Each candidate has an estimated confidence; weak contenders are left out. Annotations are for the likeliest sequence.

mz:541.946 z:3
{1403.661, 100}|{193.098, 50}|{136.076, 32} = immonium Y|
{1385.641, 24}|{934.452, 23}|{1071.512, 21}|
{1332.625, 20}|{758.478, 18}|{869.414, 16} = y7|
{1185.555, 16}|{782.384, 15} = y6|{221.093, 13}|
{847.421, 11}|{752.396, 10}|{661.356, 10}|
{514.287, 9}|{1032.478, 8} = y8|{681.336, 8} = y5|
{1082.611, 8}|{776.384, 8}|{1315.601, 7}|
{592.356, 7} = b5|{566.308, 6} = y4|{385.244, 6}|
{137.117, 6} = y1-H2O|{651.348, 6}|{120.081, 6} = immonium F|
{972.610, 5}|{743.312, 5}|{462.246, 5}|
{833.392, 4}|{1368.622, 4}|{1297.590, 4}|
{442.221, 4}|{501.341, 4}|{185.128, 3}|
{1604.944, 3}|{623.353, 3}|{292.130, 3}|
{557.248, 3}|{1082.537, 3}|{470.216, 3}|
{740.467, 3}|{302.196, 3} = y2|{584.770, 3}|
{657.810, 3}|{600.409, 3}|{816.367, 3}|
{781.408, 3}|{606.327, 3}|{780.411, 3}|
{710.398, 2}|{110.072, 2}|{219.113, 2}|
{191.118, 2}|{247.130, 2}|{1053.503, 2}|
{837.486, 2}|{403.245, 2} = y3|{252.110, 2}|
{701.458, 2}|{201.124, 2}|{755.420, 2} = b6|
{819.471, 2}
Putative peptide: VK[+8.0142]DLQYSTDYTFK[+8.0142] [95%]
Modified residues: a heavy SILAC label on K2 and a heavy SILAC label on K13 | Formula: C62[13C]12H110N12[15N]4O24 | Bonds covered: 7 of 12 | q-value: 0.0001 | Protein's organism: Homo sapiens | Neutral mass: 1622.816 Da

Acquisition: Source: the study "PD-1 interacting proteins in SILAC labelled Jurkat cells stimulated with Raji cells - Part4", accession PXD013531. The sample comes from Homo sapiens. Sample details: strain: Jurkat T cells with heavy-labelled Raji B cells; material: PD-1-OST affinity-purified complexes from cell lysate; extract: Strep-Tactin affinity purification. Enzyme: trypsin. The experiment used Orbitrap Fusion Lumos as its mass spectrometer. Fragments with a clear isotope pattern were recalculated as singly charged ions.